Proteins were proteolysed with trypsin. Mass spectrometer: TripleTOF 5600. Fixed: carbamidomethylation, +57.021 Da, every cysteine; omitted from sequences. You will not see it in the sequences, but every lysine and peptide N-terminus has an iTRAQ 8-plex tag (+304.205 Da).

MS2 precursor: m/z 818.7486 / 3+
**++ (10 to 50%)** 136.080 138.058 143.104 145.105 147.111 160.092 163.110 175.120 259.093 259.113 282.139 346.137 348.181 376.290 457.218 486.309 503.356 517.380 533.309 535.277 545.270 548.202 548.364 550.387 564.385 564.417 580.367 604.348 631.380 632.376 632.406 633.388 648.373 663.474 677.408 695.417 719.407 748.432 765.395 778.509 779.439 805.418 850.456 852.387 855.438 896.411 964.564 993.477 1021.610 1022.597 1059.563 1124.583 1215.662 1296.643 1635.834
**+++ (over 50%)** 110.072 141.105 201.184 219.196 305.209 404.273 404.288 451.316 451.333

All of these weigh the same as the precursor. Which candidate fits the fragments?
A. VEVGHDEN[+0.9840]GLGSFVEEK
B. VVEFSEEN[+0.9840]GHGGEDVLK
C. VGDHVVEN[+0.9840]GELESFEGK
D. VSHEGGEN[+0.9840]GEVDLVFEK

Candidate B.

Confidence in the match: 95%
Interpreted peaks: immonium H (110.072), a_1 (376.290), b_1 (404.288), y_1 (451.316), b_2 (503.356), y_2 (564.417), b_3 (632.406), y_3 (663.474), y_4 (778.509), b_14 2+ (896.411), y_6 (964.564), b_16-H2O 2+ (993.477), y_7 (1021.610), b_7 (1124.583), y_9 (1215.662), b_9 (1296.643)